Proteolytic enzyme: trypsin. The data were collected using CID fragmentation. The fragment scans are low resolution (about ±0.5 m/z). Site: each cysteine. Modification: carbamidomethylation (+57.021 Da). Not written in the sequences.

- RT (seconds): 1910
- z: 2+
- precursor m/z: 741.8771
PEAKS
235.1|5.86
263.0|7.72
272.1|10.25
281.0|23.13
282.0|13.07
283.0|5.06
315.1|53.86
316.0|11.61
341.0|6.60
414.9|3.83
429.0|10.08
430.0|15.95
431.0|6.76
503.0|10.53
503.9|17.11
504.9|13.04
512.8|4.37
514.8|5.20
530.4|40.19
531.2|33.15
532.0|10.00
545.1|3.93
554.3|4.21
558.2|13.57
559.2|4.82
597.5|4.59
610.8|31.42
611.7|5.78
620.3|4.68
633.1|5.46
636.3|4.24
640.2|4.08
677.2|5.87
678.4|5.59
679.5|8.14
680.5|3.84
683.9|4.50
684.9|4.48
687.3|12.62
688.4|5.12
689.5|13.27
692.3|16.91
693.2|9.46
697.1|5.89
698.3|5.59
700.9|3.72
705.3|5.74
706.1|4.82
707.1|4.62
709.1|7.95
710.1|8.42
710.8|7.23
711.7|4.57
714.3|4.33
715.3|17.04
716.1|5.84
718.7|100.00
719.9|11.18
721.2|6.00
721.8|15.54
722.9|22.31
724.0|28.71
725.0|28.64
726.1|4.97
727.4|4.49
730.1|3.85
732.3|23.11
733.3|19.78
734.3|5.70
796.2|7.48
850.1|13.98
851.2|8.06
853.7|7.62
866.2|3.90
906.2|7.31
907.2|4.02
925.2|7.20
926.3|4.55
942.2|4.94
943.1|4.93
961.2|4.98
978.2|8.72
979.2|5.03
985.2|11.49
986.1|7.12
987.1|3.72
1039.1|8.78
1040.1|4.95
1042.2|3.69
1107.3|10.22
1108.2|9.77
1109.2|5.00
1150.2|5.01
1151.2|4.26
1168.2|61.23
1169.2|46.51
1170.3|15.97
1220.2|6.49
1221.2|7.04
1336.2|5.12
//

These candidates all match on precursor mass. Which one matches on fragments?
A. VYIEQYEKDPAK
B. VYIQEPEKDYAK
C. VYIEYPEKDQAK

The peptide is VYIEQYEKDPAK (A). Ion matches (b and y): 18 for A, 13 for B and 11 for C.

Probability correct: 99%
Peak labels:
315.1 y(3) +PAK
430.0 y(4) +D
558.2 y(5) +K
687.3 y(6) +E
850.1 y(7) +Y
978.2 y(8) +Q
1107.3 y(9) +E
610.8 y(10)++ +I
692.3 y(11)++ +Y
263.0 b(2) +VY
633.1 b(5) +IEQ
796.2 b(6) +Y
925.2 b(7) +E
1168.2 b(9) +KD
961.2 y(8)-NH3
235.1 a(2)
559.2 y(5) isotope
688.4 y(6) isotope
851.2 y(7) isotope
926.3 b(7) isotope
979.2 y(8) isotope
1169.2 b(9) isotope